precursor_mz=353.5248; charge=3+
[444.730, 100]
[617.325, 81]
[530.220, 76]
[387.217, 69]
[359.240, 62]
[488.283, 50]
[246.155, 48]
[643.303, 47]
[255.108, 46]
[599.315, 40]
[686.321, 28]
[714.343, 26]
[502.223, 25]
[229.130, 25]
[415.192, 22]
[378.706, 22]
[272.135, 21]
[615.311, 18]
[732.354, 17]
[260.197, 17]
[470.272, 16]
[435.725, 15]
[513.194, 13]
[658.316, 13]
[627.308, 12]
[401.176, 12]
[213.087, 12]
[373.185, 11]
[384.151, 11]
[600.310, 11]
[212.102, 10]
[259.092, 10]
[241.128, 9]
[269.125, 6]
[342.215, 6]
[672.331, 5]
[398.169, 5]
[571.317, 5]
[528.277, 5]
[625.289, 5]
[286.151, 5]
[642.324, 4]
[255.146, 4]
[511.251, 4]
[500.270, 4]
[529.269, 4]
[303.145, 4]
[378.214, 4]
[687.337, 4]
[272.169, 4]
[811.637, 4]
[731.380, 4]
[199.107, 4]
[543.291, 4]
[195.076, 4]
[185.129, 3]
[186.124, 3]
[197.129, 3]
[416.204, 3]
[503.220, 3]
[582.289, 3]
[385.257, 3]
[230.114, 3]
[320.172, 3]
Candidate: GIDREELAR
Certainty: 0.99
Formula: C43H75N15O16
Theoretical neutral mass: 1057.5516 Da
Cleavages seen: 6 of 8
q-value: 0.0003
Source protein: NAD-specific glutamate dehydrogenase (LMXM_15_1010, E9AQA0)
Position in protein: 700-708
Neutral mass: 1057.553 Da
Peak labels: 246.155: y2, 359.240: y3, 488.283: y4, 617.325: y5, 387.217: y6^2, 444.730: y7^2, 229.130: y2-NH3, 342.215: y3-NH3, 470.272: y4-H2O, 599.315: y5-H2O, 378.214: y6-H2O^2, 378.706: y6-NH3^2, 435.725: y7-H2O^2, 185.129: internal-LA, 259.092: internal-EE, 272.135: internal-DR, 286.151: internal-RE, 401.176: internal-DRE, 415.192: internal-REE, 528.277: internal-REEL, 530.220: internal-DREE

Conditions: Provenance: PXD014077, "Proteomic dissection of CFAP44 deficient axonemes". The biological source of the sample is Leishmania mexicana MHOM/GT/2001/U1103. Sample conditions: strain: MHOM/GT/2001/U1103 Cas9 T7; material: flagellar skeletons (axonemes) of promastigotes; genotype: parental (Cas9 T7); extract: detergent- and salt-insoluble flagellar skeleton fraction. Proteins were cut into peptides with trypsin. Spectra were acquired by HCD fragmentation; the instrument was Q Exactive.